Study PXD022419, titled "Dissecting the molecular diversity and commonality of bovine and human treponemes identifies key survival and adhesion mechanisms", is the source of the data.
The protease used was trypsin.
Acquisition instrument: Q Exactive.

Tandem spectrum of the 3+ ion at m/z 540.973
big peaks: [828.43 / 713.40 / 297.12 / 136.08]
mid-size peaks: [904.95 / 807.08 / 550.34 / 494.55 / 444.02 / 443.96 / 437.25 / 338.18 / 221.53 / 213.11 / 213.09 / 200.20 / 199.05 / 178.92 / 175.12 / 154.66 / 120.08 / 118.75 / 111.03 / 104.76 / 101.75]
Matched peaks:
* 136.08 = immonium Y
* 175.12 = y(1)
* 338.18 = y(2)
* 437.25 = y(3)
* 550.34 = y(4)
* 713.40 = y(5)
* 828.43 = y(6)
Proposed peptides:
  LGLELGLPDYLVYR: 90%
Monoisotopic mass: 1619.8923 Da
Share of listed intensity explained: 34%
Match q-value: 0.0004
From protein: GMP synthase [glutamine-hydrolyzing] (guaA, A0AAE6M8Q4)